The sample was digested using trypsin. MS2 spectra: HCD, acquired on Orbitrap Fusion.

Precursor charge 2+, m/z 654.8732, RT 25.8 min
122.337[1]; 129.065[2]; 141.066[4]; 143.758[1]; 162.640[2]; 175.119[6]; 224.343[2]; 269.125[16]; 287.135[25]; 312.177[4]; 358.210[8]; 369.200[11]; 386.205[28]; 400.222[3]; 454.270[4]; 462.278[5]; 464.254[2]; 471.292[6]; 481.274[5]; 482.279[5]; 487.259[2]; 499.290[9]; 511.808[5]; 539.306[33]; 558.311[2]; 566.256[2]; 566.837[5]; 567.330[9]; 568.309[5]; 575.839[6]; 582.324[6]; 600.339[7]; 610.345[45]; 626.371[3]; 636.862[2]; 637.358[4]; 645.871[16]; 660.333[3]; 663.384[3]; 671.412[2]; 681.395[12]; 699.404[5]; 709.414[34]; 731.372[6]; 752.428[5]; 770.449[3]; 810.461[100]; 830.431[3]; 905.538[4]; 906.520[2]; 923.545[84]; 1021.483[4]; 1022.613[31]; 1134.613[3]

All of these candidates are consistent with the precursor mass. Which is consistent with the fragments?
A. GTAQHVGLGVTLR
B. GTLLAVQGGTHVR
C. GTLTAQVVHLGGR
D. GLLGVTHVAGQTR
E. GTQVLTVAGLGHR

(E)
The b and y ion matches total 4 for A, 4 for B, 6 for C, 4 for D and 20 for E.

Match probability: 99%
Labelled peaks: 129.065 internal AG, 141.066 b2-H2O, 175.119 y1, 269.125 b3-H2O, 287.135 b3, 312.177 y2, 358.210 a4, 369.200 y3, 386.205 b4, 462.278 y9 2+, 471.292 a5, 481.274 b5-H2O, 482.279 y4, 499.290 b5, 511.808 y10 2+, 539.306 y5, 566.837 y11-H2O 2+, 567.330 y11-NH3 2+, 575.839 y11 2+, 582.324 b6-H2O, 600.339 b6, 610.345 y6, 626.371 y12 2+, 645.871 parent-H2O 2+, 671.412 a7, 681.395 b7-H2O, 699.404 b7, 709.414 y7, 752.428 b8-H2O, 770.449 b8, 810.461 y8, 905.538 y9-H2O, 906.520 y9-NH3, 923.545 y9, 1022.613 y10